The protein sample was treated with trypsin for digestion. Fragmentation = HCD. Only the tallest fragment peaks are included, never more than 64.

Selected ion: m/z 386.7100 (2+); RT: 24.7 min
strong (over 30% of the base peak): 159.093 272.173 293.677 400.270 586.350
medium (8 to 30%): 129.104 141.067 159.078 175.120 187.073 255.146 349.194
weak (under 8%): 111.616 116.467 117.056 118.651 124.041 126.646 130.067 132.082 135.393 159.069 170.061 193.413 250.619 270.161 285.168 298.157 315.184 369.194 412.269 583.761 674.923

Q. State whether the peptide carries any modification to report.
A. No, none.

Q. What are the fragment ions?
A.
  175.12 y1 +R
  272.17 y2 +P
  400.27 y3 +K
  586.35 y4 +W
  293.68 y4 2+
  187.07 b2 +GE
  255.15 y2-NH3
  285.17 y4-NH3 2+
  349.19 y5-H2O 2+
  159.08 a2
  315.18 int(WK)
  159.09 imm. W

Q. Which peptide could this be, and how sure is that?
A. GEWKPR
Confidence in the match: high

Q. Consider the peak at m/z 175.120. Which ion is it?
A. m/z 175.120 = y1; the last residue (R), charge 1+.